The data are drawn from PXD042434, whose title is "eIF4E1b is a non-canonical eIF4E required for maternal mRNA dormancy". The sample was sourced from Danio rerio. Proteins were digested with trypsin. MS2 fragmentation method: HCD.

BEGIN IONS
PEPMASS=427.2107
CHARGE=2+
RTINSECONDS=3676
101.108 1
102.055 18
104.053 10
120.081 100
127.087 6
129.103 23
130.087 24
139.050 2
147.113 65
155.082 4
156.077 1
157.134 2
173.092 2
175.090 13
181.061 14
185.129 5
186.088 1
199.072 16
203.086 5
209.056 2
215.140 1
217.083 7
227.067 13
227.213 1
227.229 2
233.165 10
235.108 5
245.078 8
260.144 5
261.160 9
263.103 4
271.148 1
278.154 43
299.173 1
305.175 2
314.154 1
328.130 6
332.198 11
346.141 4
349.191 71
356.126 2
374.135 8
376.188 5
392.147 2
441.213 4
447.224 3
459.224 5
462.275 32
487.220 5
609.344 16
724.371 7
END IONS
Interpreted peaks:
mz,ion
147.11,y1+
278.15,y2+
349.19,y3+
462.28,y4+
609.34,y5+
305.18,y5++
724.37,y6+
245.08,b2+
392.15,b3+
129.10,y1-H2O+
130.09,y1-NH3+
260.14,y2-H2O+
227.07,b2-H2O+
374.14,b3-H2O+
487.22,b4-H2O+
102.06,a1+
217.08,a2+
157.13,LA-CO internal
175.09,AM-CO internal
185.13,LA internal
203.09,AM internal
233.17,FL-CO internal
235.11,DF-CO internal
261.16,FL internal
263.10,DF internal
332.20,FLA internal
376.19,DFL internal
447.22,DFLA internal
101.11,immonium K
104.05,immonium M
120.08,immonium F
Peptide call: EDFLAMK [very high]
PTMs: none
Formula: C38H60N8O12S
Theoretical neutral mass: 852.4051 Da
Precursor error: +2.0 ppm
Bond coverage: 6 of 6
Neutral mass: 852.407 Da